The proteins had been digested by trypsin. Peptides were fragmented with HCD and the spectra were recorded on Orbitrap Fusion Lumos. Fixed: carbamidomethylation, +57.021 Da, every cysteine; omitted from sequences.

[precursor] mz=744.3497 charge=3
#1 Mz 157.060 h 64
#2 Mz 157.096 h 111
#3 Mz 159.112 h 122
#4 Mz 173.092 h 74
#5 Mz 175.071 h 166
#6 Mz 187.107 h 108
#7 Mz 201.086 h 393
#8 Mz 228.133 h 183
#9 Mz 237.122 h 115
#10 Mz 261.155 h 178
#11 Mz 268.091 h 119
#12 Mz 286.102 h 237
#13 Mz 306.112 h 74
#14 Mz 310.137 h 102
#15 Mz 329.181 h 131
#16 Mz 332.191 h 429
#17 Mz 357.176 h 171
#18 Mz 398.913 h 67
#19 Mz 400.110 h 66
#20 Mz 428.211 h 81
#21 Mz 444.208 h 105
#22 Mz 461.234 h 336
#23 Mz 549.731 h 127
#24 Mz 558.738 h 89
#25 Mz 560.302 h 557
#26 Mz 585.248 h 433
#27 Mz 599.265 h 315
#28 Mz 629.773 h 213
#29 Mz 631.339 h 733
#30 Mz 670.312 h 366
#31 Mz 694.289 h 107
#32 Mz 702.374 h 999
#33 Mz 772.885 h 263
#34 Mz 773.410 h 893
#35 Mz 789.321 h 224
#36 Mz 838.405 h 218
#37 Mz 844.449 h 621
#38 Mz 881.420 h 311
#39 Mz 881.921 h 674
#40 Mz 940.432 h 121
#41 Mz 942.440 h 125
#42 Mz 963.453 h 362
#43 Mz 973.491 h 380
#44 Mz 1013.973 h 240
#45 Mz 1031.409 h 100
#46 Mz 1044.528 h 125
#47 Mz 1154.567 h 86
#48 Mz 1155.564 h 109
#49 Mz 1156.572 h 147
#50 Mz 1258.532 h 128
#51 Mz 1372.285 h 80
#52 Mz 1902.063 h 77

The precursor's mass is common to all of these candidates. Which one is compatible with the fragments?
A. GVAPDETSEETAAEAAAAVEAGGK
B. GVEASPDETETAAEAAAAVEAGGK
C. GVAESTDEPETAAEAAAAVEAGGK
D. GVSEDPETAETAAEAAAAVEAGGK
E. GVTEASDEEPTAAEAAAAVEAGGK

(C)

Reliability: very strong
Peak assignments:
ion	m/z
y3+	261.155
y4+	332.191
y5+	461.234
y6+	560.302
y7+	631.339
y8+	702.374
y9+	773.410
y10+	844.449
y11+	973.491
y12+	1044.528
b2+	157.096
b3+	228.133
b4+	357.176
b5+	444.208
b8+	789.321
b13+	1258.532
y2-NH3+	187.107
a4+	329.181
internal-TA	173.092
internal-AE	201.086
internal-PETAAE	599.265